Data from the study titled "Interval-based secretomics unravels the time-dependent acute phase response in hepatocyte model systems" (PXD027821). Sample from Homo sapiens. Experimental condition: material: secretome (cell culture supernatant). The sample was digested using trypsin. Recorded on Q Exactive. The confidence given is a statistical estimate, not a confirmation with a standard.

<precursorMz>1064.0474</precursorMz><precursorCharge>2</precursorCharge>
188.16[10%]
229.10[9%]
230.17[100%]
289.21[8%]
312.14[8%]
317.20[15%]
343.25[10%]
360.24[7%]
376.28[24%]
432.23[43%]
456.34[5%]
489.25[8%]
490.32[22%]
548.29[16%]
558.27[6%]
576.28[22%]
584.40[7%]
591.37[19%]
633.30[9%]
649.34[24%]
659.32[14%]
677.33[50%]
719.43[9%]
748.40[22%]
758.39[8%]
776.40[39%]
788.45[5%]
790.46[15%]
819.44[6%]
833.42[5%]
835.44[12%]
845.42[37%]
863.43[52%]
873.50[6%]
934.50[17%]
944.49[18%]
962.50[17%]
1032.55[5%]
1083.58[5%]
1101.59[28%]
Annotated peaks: intact tag at 230.17 | a1 at 289.21 | b1 at 317.20 | y1 at 376.28 | b2 at 432.23 | b3 at 489.25 | y2 at 490.32 | a4 at 548.29 | b4-18 at 558.27 | b4 at 576.28 | y3 at 591.37 | a5 at 649.34 | b5-18 at 659.32 | b5 at 677.33 | y4 at 719.43 | a6 at 748.40 | b6-18 at 758.39 | b6 at 776.40 | y5 at 790.46 | a7 at 835.44 | b7-18 at 845.42 | b7 at 863.43 | a8 at 934.50 | b8-18 at 944.49 | b8 at 962.50 | y8-64 at 1101.59
Assignment: [+229.1629]-SDGSTVSVPM[+15.9949]MAQTNK[+229.1629] - 60% or [+229.1629]-SDGSTVSVPMM[+15.9949]AQTNK[+229.1629] - 40%
These differ only in where the modification sits.
From protein: Plasminogen activator inhibitor 1 (SERPINE1, P05121)
Protein positions: 215-230
Organism: Homo sapiens
Precursor neutral mass: 2126.080 Da